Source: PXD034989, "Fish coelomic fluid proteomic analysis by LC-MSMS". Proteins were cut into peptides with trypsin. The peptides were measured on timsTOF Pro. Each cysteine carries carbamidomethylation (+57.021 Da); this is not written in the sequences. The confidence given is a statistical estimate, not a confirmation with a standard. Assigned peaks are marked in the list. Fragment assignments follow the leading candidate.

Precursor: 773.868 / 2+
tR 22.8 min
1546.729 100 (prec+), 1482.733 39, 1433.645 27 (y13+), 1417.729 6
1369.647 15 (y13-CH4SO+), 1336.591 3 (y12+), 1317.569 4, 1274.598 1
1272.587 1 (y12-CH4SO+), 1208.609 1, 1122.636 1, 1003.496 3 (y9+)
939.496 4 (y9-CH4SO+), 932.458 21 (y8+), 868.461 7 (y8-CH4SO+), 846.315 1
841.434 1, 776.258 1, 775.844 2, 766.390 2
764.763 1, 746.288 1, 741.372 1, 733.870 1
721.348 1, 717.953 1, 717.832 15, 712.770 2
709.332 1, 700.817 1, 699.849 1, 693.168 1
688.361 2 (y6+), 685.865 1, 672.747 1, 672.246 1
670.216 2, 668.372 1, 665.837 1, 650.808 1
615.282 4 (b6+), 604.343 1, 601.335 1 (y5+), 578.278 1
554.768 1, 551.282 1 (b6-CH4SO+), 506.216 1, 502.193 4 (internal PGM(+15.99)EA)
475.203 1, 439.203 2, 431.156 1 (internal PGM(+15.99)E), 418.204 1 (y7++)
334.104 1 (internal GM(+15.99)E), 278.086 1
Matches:
1) IPGM(+15.99)EAPM(+15.99)SQAQVR [99%]
PTMs: oxidation on M4 and oxidation on M8; Molecular formula: C63H107N19O22S2; Monoisotopic mass: 1545.7279 Da; Intensity explained: 65%; Bond coverage: 7 of 13; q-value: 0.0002; Measured neutral mass: 1545.721 Da